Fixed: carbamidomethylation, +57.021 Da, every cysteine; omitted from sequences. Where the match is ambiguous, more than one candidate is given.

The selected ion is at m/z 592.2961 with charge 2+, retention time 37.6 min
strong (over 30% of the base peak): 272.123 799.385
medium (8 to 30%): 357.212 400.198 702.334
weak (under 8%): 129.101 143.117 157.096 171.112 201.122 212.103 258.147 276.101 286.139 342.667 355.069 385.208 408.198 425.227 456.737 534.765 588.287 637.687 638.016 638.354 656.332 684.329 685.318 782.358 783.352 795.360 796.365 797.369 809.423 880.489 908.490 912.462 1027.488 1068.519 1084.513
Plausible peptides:
- VGDLPNGRVCP (99%)
PTMs: only the fixed ones
Share of listed intensity explained: 84%
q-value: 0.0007
Observed mass: 1182.578 Da
Order taken from the database: G7-R8
Peak labels: 276.101 (y2), 588.287 (y5), 702.334 (y6), 799.385 (y7), 400.198 (y7^2), 912.462 (y8), 456.737 (y8^2), 1027.488 (y9), 1084.513 (y10), 157.096 (b2), 272.123 (b3), 385.208 (b4), 809.423 (b8), 908.490 (b9), 1068.519 (b10), 534.765 (b10^2), 286.139 (y5-17^2), 782.358 (y7-17), 129.101 (a2), 357.212 (a4), 212.103 (PN internal), 425.227 (PNGR internal)

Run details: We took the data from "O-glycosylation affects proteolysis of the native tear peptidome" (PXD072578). The sample analysed here came from Homo sapiens. Sample conditions: material: tear fluid; extract: endogenous peptides (10 kDa filtrate). No digest: the peptides were measured without adding a protease. Mass spectrometer Orbitrap Eclipse, fragmentation HCD.